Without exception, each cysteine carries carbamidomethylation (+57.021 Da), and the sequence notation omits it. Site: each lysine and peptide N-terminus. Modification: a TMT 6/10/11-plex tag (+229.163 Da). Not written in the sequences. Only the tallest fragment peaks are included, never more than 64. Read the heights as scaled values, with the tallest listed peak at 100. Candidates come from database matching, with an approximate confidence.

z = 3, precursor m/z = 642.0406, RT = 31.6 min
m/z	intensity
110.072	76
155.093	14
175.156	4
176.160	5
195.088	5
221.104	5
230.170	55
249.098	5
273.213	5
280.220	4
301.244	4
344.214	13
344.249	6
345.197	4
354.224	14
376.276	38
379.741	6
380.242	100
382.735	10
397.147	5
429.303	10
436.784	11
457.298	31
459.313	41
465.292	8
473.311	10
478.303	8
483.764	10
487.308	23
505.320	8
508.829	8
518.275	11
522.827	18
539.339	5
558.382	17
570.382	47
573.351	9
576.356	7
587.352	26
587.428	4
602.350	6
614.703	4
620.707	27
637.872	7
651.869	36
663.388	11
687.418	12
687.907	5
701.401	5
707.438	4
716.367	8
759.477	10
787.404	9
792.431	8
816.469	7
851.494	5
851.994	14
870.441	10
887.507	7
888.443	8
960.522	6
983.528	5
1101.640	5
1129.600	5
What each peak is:
| m/z | ion |
|---|---|
| 376.276 | y1 +K |
| 587.428 | b1 +K |
| 759.477 | b3 +GD |
| 380.242 | b3 2+ |
| 436.784 | b4 2+ +L |
| 487.308 | b5 2+ +T |
| 522.827 | b6 2+ +A |
| 587.352 | b7 2+ +E |
| 651.869 | b8 2+ +E |
| 701.401 | b9 2+ +V |
| 459.313 | y2-CH4SO |
| 558.382 | y3-CH4SO |
| 816.469 | y5-CH4SO |
| 887.507 | y6-CH4SO |
| 1101.640 | y8-CH4SO |
| 478.303 | b5-H2O 2+ |
| 620.707 | parent-CH4SO 3+ |
| 230.170 | cleaved tag |
Top candidate: KGDLTAEEVM(+15.99)K
Estimated probability: 99%
Chemical formula: C75[13C]12H149N16[15N]3O26S
Calculated monoisotopic mass: 1923.0955 Da
Backbone bonds with an ion: 9 of 10
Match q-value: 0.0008
Protein: Uncharacterized protein KIAA1143 homolog (Q8K039)
Position in protein: 64-74
Organism: Mus musculus
Order not fixed by the main ion series: G2-D3

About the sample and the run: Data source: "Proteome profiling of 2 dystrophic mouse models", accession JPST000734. organism=Mus musculus. Conditions of this sample: strain: C57BL/6 background; material: tibialis anterior muscle; health: mixed: healthy and Duchenne muscular dystrophy models; time: 16 weeks of age; multiplexed genotypes: wild type, mdx, mdx52 (3 mice each); fraction: IEF fraction 64. Proteins were subjected to digestion with trypsin. Instrument and fragmentation method: Q Exactive, HCD.